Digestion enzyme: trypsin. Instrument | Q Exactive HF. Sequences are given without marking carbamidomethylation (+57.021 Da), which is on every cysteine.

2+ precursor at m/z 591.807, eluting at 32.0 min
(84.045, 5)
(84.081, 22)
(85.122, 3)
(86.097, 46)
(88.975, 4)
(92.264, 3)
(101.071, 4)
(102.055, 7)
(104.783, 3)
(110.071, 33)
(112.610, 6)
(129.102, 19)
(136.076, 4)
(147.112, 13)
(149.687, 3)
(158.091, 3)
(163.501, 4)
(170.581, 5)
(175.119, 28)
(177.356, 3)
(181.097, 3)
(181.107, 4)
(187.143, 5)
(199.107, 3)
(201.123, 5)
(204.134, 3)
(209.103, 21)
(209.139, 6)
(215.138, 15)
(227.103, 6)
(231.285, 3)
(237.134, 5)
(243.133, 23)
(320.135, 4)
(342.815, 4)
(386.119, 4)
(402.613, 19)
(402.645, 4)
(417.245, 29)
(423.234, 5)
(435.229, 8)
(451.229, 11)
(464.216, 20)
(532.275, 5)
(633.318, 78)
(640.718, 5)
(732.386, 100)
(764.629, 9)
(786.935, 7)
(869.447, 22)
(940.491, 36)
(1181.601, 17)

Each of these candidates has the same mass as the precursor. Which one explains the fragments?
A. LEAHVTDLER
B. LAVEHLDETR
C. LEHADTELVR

The answer is A, LEAHVTDLER. Matched ions (b and y): 10 for A, 2 for B and 5 for C.

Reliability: firm, 99%
Fragment assignments:
m/z 175.119: y1
m/z 417.245: y3
m/z 532.275: y4
m/z 633.318: y5
m/z 732.386: y6
m/z 869.447: y7
m/z 435.229: y7^2
m/z 940.491: y8
m/z 243.133: b2
m/z 451.229: b4
m/z 158.091: y1-NH3
m/z 215.138: a2
m/z 423.234: a4
m/z 181.107: internal AH-CO
m/z 201.123: internal VT
m/z 209.103: internal AH
m/z 209.139: internal HV-CO
m/z 237.134: internal HV
m/z 84.045: imm E-H2O
m/z 86.097: imm L/I
m/z 102.055: imm E
m/z 110.071: imm H